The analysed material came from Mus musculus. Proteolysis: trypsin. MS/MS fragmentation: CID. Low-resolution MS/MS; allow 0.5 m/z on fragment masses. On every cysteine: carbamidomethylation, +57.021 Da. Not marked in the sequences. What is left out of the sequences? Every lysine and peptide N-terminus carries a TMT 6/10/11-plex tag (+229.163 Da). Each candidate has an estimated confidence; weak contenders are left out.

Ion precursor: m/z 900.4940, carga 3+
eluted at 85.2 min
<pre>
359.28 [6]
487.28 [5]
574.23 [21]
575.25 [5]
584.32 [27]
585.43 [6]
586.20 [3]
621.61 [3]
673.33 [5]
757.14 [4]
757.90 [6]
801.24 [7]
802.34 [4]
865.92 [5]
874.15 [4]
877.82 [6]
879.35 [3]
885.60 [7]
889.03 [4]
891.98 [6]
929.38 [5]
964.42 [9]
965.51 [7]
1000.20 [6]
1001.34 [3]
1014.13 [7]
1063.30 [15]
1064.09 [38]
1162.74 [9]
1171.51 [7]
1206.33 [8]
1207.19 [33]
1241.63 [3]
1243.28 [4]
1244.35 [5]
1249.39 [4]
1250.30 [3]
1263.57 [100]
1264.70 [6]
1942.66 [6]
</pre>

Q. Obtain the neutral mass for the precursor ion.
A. The m/z less the proton mass (1.00728), all multiplied by 3, is 2698.460 Da.

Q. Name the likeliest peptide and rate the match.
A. {"QLIPALVNYSQGGEAQQVSQAIR": 0.99}

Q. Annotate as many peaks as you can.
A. 359.28 y3, 487.28 y4, 574.23 y5, 575.25 y5+i, 584.32 b3, 585.43 b3+i, 673.33 y6, 801.24 y7, 802.34 y7+i, 929.38 y8, 964.42 b7, 1014.13 b17^2, 1063.30 b18^2, 1241.63 b9, 1263.57 b22^2

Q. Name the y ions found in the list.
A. y3, y4, y5, y6, y7 and y8.

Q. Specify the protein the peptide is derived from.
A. Vacuolar protein sorting-associated protein 18 homolog (Vps18, Q8R307), residues 625 to 647.

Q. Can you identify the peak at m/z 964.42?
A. The ion b7 accounts for m/z 964.42: the first 7 residues (QLIPALV), charge 1+.